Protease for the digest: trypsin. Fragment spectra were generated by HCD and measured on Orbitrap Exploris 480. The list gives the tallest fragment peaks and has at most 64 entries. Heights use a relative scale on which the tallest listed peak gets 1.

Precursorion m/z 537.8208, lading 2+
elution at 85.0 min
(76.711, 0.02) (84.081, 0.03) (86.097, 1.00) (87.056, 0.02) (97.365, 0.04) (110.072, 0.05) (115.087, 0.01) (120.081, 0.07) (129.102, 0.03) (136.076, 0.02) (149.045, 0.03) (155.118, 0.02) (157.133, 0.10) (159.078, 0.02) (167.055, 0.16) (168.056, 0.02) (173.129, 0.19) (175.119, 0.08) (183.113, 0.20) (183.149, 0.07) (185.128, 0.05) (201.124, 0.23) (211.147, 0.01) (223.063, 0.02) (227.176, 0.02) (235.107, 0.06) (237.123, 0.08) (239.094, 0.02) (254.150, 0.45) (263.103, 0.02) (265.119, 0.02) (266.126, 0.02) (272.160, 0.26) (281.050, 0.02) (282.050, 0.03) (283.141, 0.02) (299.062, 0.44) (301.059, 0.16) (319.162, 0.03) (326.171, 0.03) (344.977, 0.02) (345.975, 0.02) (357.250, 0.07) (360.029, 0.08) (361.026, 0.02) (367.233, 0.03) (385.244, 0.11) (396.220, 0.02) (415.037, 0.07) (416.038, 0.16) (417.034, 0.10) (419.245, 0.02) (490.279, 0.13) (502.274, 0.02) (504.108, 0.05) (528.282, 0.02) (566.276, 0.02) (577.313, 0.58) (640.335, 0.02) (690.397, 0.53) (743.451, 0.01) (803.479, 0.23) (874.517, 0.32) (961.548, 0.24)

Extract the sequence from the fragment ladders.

Taking the precursor at m/z 537.8208 with its charge of 2+, we get a neutral mass of 1073.627 Da.

Reading the y ions from the C-terminus, with water plus a proton (19.018) as the start:
y1 175.119: +156.101 = R
y3 419.245: +244.126 = a gap that may be F + P, or L/I + M (this step gives no order)
y4 490.279: +71.034 = A
y5 577.313: +87.034 = S
y6 690.397: +113.084 = L/I
y7 803.479: +113.082 = L/I
y8 874.517: +71.038 = A
y9 961.548: +87.031 = S
Last y ion to whole peptide (MH+): 113.09 = L/I

Series: b; read from: N-terminus; start: a proton (1.007):
b2 201.124: +200.117 = a gap that may be L/I + S, or T + V (this step gives no order)
b3 272.160: +71.036 = A
b4 385.244: +113.084 = L/I

Reading, N- to C-terminus: LSALLSA<244.126>R (unresolved stretches are given as masses). Read L as L or I.

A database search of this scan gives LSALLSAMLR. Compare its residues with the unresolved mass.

Gap 244.126 -> ML (244.125)
Calculated mass 1073.627 Da; observed 1073.627 Da.

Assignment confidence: 99%
Fragment annotation:
* 86.097 = imm. L/I
* 157.133 = int(AL-28)
* 159.078 = int(SA)
* 173.129 = a2
* 175.119 = y1
* 183.113 = b2-18
* 185.128 = int(AL)
* 201.124 = b2
* 227.176 = int(LL)
* 254.150 = b3-18
* 272.160 = b3
* 357.250 = a4
* 367.233 = b4-18
* 385.244 = b4
* 419.245 = y3
* 490.279 = y4
* 577.313 = y5
* 690.397 = y6
* 803.479 = y7
* 874.517 = y8
* 961.548 = y9